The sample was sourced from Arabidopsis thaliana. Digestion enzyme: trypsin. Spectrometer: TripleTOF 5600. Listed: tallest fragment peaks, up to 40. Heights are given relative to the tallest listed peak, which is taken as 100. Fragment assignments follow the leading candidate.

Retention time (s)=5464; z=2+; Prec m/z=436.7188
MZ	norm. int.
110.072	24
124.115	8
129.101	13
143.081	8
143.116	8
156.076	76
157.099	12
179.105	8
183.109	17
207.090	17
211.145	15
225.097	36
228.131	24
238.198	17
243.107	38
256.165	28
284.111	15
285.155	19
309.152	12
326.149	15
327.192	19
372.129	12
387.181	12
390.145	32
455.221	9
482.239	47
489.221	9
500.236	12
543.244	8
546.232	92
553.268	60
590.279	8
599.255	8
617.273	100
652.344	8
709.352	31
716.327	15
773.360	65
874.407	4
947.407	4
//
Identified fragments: immonium H at 110.072, a2 at 129.101, y1 at 156.076, b2 at 157.099, y2-H2O at 225.097, y2 at 243.107, b3 at 256.165, int GVAG at 285.155, y3-H2O at 372.129, y8 2+ at 387.181, y3 at 390.145, y4 at 489.221, y5 at 546.232, y6-CH4SO at 553.268, y6-H2O at 599.255, y6 at 617.273, y7-CH4SO at 652.344, y7 at 716.327, y8 at 773.360
First choice: VGVAGVM[+15.9949]SH
Match confidence: very strong
Mods: oxidation on M7
Theoretical neutral mass: 871.4222 Da
Matched intensity: 68%
Cleavages seen: 8 of 8